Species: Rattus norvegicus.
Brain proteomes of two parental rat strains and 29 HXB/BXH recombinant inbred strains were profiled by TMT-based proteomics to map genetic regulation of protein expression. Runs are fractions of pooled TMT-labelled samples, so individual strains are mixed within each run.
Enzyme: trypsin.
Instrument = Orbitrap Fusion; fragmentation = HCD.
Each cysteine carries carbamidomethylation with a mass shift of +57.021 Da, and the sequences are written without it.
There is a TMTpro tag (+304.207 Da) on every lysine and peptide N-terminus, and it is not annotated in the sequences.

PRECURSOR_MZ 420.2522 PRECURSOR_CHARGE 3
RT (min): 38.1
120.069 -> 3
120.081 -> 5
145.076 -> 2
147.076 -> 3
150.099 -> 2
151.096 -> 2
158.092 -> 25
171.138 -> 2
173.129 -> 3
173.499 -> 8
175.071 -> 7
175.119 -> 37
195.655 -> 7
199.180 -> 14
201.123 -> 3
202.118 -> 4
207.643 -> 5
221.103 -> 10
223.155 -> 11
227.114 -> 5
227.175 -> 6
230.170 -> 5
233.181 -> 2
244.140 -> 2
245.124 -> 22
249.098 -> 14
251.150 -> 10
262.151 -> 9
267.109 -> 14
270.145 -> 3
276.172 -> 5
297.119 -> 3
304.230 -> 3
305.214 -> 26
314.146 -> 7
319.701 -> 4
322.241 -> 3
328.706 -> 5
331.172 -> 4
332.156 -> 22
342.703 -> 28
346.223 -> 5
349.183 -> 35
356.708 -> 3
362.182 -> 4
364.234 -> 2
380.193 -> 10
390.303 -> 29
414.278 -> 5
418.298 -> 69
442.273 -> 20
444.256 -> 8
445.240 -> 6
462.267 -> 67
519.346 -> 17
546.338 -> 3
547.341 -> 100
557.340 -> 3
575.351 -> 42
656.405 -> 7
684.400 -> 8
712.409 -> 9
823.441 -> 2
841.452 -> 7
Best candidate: IEHLISSR [0.99]
Theoretical neutral mass: 1257.7366 Da | Precursor mass error: -1.4 ppm | Share of listed intensity explained: 84% | Bond coverage: 7 of 7 | Order not shown by the fragments: none
Fragment ions:
147.08	int SS-CO
158.09	y1-NH3+
173.13	int IS-CO
175.07	int SS
175.12	y1+
199.18	int LI-CO
201.12	int IS
223.16	int HL-CO
227.18	int LI
244.14	y2-H2O+
245.12	y2-NH3+
249.10	int EH-H2O
251.15	int HL
262.15	y2+
267.11	int EH
305.21	cleaved tag
331.17	y3-H2O+
332.16	y3-NH3+
342.70	b3++
349.18	y3+
356.71	y6++
362.18	int EHL-H2O
364.23	int HLI
380.19	int EHL
390.30	a1+
418.30	b1+
444.26	y4-H2O+
445.24	y4-NH3+
462.27	y4+
519.35	a2+
547.34	b2+
557.34	y5-H2O+
575.35	y5+
656.41	a3+
684.40	b3+
712.41	y6+
823.44	y7-H2O+
841.45	y7+